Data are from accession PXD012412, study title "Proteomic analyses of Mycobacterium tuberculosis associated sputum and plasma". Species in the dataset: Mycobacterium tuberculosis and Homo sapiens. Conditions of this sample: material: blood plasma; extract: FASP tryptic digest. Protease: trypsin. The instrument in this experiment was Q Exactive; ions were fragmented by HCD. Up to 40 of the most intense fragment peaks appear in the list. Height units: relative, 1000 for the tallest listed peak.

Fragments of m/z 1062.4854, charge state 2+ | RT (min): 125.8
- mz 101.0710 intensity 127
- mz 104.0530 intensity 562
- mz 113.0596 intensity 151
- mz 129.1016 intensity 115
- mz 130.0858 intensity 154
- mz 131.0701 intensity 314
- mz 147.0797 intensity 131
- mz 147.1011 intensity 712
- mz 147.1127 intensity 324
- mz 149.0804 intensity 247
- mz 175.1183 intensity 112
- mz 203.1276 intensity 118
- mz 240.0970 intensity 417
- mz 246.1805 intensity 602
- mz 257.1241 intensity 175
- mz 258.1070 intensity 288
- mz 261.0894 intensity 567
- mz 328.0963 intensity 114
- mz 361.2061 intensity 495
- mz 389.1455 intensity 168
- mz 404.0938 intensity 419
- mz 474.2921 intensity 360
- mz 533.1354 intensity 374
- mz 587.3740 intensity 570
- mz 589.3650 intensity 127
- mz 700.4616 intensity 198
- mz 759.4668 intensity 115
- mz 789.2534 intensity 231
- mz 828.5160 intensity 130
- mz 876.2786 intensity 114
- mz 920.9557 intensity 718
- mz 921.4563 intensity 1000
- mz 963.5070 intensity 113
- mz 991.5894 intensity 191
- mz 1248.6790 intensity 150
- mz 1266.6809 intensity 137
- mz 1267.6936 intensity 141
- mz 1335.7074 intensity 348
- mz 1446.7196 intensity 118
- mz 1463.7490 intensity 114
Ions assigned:
- y_1, 147.1127
- y_2, 246.1805
- y_3, 361.2061
- y_4, 474.2921
- y_5, 587.3740
- y_6, 700.4616
- y_7, 828.5160
- y_8, 991.5894
- y_10, 1248.6790
- y_11, 1335.7074
- y_12, 1463.7490
- b_3, 404.0938
- b_4, 533.1354
- b_6, 789.2534
- b_7, 876.2786
- y_1-H2O, 129.1016
- y_1-NH3, 130.0858
- internal-EQ-H2O, 240.0970
- internal-QQ, 257.1241
- internal-EQ, 258.1070
- internal-EM, 261.0894
- internal-MEQ, 389.1455
- imm(Q), 101.0710
- imm(M), 104.0530
Top candidate: C[Pyro-carbamidomethyl]EMEQQSQEYQILLDVK
Confidence: 70%
Other candidates: something else [30%]
Neutral mass: 2122.956 Da